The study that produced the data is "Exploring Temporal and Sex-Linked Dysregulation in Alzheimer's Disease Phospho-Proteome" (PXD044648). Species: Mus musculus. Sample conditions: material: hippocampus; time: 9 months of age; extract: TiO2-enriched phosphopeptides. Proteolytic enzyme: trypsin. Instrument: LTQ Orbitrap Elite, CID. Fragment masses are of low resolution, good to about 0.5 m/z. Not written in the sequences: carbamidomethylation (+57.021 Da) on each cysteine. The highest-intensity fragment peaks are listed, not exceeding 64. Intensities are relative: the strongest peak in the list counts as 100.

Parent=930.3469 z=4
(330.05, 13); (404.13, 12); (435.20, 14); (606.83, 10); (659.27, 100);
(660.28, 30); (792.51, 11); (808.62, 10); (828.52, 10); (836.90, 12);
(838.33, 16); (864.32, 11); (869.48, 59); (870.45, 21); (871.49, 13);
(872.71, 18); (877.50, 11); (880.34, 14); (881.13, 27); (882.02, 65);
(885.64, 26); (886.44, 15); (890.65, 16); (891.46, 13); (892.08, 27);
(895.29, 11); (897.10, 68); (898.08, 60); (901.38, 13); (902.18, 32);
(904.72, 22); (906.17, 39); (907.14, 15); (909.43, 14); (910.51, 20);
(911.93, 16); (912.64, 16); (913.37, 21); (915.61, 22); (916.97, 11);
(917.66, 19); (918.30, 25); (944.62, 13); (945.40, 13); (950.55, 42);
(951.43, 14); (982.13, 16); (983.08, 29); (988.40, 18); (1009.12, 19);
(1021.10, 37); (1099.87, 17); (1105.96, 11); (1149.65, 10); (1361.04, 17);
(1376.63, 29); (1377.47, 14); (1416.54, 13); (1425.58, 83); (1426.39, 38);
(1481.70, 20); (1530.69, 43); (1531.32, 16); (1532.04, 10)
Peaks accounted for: none
Suggested sequence: unidentified
Precursor neutral mass: 3717.358 Da